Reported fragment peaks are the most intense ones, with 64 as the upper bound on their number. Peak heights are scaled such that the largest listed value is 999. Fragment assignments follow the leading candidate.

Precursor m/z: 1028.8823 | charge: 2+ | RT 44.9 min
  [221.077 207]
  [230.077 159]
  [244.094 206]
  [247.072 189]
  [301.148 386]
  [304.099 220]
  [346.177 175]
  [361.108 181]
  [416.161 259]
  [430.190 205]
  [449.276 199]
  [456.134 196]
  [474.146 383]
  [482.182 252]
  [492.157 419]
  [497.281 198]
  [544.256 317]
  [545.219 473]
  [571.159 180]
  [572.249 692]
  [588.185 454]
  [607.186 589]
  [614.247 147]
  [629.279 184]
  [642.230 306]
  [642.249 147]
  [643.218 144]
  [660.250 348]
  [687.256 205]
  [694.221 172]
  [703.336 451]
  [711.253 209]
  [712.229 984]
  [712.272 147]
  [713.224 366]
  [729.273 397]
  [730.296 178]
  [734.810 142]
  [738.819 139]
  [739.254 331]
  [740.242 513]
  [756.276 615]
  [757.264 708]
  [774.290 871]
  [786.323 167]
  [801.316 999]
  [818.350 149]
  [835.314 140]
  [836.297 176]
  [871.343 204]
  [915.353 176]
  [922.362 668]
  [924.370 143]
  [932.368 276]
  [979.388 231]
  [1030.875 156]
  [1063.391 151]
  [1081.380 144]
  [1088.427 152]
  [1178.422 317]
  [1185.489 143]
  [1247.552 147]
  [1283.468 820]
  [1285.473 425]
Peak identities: 221.08 [y2+ +DS] | 712.23 [y7+] | 922.36 [y9+ +PI] | 1283.47 [y12+ +PPS[Phospho]] | 301.15 [b3+ +SVN] | 430.19 [b4+ +E] | 545.22 [b5+ +D] | 660.25 [b6+ +D] | 774.29 [b7+ +N] | 871.34 [b8+ +P] | 694.22 [y7-H2O+] | 1185.49 [y12-H3PO4+] | 642.23 [b6-H2O+] | 643.22 [b6-NH3+] | 756.28 [b7-H2O+] | 757.26 [b7-NH3+] | 1247.55 [b12-H3PO4+] | 230.08 [int GGD] | 474.15 [int NEDD] | 572.25 [int PPS[Phospho]PI]
Peptide: SVNEDDNPPS[Phospho]PIGGDMMDS
Assignment confidence: 0.99
Explained intensity: 43%
Bonds covered: 9 of 18
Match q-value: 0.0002
From protein: Mediator of RNA polymerase II transcription subunit 14 (MED14, O60244)
Organism: Homo sapiens
Precursor neutral mass: 2055.750 Da
Peptide ends: one end was not made by the enzyme
Order taken from the database: S1-N3, P9-S10, P11-I12, G13-M17, D18-S19

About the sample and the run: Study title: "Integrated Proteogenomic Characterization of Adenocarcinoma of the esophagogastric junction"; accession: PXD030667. In terms of species, the sample is from Homo sapiens. Peptides were produced with trypsin as the protease. Run on autoflex.